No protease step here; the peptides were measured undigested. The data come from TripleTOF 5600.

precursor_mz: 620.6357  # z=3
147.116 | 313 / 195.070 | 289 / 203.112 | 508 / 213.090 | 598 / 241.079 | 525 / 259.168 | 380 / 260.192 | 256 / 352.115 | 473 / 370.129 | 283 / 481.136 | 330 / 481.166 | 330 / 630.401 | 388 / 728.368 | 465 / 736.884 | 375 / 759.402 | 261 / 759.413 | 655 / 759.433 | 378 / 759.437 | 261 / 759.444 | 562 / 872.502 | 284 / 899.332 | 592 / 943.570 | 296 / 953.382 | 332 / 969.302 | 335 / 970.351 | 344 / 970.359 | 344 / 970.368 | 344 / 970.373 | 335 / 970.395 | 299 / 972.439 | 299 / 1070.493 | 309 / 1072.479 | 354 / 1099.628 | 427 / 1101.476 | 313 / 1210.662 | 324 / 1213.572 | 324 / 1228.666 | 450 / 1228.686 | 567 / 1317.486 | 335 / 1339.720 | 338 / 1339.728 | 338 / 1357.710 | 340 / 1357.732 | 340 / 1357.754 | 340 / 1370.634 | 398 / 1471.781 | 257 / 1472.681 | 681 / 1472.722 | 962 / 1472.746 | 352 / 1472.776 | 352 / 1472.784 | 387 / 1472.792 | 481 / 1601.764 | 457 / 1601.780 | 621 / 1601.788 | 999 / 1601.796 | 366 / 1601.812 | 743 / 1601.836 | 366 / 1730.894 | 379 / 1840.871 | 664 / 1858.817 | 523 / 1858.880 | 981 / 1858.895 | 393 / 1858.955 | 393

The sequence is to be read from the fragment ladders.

The precursor sits at m/z 620.6357 with charge 3+, so the neutral mass is 1858.885 Da.

y series, C-terminal residue first, counted from water plus a proton (19.018):
y1 147.116: +128.098 = K
y2 260.192: +113.076 = L/I
y 759.433: +499.241 = a gap (residues unknown)
y 872.502: +113.069 = L/I
y 1099.628: +227.126 = a gap that fits A + R, or L/I + N, or Q + V (order open)
y 1228.686: +129.058 = E
y 1357.732: +129.046 = E
y 1472.746: +115.014 = D
y 1601.796: +129.050 = E
Subtracting the last y ion from MH+: 258.10 = possibly E + E

That gives {258.10}EDEE{227.126}L{499.241}LK; these steps do not settle the rest. L = Leu or Ile.

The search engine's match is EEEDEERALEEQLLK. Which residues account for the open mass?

258.10 = EE (calculated 258.085)
227.126 = RA (calculated 227.138)
499.241 = EEQL (calculated 499.228)
The peptide's calculated mass is 1858.880 Da.

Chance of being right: 0.99
Interpreted peaks:
- 147.12: y1
- 260.19: y2
- 630.40: y5
- 759.43: y6
- 872.50: y7
- 943.57: y8
- 1099.63: y9
- 1228.69: y10
- 1357.73: y11
- 1472.75: y12
- 736.88: y12^2+
- 1601.80: y13
- 1730.89: y14
- 1101.48: b9
- 1210.66: y10-18
- 1339.72: y11-18
- 728.37: y12-17^2+
- 241.08: b2-18
- 370.13: b3-18
- 899.33: b7-18
- 970.37: b8-18